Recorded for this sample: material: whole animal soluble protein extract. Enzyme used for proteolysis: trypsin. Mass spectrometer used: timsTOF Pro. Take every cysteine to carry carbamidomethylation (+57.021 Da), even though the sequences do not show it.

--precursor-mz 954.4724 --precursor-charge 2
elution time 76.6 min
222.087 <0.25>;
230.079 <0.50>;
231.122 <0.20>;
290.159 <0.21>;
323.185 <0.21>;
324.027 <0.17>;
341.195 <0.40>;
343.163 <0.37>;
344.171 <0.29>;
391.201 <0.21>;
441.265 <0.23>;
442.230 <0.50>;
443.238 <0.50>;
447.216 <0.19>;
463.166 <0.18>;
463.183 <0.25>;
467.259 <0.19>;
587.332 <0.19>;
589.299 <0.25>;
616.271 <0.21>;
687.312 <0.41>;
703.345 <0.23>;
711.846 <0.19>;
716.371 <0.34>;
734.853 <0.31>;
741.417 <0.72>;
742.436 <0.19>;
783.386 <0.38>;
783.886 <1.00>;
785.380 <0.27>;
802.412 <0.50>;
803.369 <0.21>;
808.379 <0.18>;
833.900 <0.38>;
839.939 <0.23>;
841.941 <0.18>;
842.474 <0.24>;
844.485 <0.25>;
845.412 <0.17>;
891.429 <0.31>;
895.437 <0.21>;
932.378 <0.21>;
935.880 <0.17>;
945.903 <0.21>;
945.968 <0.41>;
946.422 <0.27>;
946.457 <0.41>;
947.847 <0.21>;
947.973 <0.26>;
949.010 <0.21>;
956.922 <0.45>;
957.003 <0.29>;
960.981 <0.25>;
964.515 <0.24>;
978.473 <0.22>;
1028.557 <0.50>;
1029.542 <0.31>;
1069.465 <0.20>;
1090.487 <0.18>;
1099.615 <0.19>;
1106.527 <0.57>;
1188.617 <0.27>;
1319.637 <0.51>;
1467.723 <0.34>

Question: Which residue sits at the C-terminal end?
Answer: That is lysine (K).

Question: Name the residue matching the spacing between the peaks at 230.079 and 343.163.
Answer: The match is leucine or isoleucine (L/I): gap 113.084, residue mass 113.084.

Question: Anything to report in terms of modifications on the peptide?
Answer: None to report.

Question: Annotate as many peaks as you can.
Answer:
341.195 y3
587.332 y5
716.371 y6
978.473 y8
1106.527 y9
1319.637 y11
783.386 y13^2
839.939 y14^2
230.079 b2
343.163 b3
442.230 b4
589.299 b5
703.345 b6
802.412 b7
323.185 y3-H2O
785.380 b7-NH3
945.968 p-NH3^2

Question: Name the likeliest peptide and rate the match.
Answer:
1. NDIVFNVQFDEFVHGK	99%

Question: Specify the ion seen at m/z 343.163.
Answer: The ion at m/z 343.163 is b3, corresponding to the first 3 residues (NDI), charge 1+.

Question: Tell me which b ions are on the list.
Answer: b2, b3, b4, b5, b6 and b7.